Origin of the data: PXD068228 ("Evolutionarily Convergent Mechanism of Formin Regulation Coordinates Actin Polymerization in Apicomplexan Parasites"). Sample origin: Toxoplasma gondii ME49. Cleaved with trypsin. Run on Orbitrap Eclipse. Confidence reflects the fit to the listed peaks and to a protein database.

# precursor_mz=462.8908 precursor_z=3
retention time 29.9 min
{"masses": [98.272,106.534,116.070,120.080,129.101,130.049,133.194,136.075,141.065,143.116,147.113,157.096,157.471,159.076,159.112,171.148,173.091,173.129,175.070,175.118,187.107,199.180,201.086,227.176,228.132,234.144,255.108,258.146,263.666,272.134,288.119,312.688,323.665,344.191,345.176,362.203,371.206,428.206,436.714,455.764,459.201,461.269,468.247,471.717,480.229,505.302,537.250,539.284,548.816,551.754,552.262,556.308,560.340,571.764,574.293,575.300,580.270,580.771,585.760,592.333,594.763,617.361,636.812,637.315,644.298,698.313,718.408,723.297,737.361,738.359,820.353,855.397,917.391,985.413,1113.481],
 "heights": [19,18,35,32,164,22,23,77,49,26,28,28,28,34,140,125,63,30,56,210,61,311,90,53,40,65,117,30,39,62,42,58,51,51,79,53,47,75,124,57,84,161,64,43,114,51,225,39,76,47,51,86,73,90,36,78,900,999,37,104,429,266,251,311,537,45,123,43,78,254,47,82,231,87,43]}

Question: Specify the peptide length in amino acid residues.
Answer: Residues: 11.

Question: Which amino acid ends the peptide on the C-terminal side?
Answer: Arginine [R].

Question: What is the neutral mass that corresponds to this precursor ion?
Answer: 1385.651 Da, where the mass equals 3 times (m/z − 1.00728).

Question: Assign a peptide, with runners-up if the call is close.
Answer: VVDRPPSWC[+57.0215]DR (confidence 0.99)

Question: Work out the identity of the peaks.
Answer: y1+ (175.118) | y7+ (917.391) | y7++ (459.201) | y8++ (537.250) | y9++ (594.763) | y10++ (644.298) | y2-H2O+ (272.134) | y9-H2O++ (585.760) | a2+ (171.148) | internal VDR (371.206)

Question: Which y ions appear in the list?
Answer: y1, y7, y8, y9 and y10.

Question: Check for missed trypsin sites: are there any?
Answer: None.

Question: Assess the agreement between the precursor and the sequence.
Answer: The error is -0.3 ppm, given a calculated m/z of 462.8909.

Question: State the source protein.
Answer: Endonuclease/exonuclease/phosphatase family protein (TGME49_293190, A0A125YFF2), residues 576 to 586.